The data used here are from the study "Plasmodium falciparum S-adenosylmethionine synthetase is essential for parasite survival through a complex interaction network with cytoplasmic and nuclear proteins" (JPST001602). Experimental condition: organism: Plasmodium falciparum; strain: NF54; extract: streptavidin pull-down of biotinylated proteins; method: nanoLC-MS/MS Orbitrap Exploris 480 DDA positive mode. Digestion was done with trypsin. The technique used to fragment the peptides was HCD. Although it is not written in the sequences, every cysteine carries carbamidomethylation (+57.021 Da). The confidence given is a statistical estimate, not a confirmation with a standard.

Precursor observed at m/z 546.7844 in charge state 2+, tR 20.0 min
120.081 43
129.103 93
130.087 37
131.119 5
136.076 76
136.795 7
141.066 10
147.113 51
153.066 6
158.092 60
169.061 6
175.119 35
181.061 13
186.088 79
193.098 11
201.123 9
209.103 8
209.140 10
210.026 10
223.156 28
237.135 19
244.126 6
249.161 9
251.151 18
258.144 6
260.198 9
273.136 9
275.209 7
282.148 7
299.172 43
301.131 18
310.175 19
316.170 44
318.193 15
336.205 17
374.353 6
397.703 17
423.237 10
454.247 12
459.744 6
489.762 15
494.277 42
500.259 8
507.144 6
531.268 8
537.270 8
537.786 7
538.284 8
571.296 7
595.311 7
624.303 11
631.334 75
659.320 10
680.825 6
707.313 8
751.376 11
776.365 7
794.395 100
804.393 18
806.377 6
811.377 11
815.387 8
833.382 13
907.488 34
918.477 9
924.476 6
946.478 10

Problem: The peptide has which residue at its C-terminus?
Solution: R (arginine).

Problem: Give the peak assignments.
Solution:
120.081 imm F
136.076 imm Y
158.092 a2
169.061 b2-NH3
175.119 y1
186.088 b2
209.103 internal-HA
273.136 internal-YH-CO
282.148 b3-NH3
299.172 b3
301.131 internal-YH
316.170 y5^2
397.703 y6^2
423.237 y3
454.247 y7^2
489.762 y8^2
494.277 y4
537.786 precursor-H2O^2
538.284 precursor-H2O^2 13C
631.334 y5
794.395 y6
907.488 y7

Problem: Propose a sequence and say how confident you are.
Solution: NAIYHATFR
Chance of being right: 99%
Alternative assignments: nothing close

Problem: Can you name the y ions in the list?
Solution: y1, y3, y4, y5, y6, y7 and y8.

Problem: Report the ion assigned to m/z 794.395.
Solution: m/z 794.395 is due to y6, that is, the last 6 residues (YHATFR), charge 1+.

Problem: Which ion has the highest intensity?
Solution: m/z 794.395 = y6; the last 6 residues (YHATFR), charge 1+.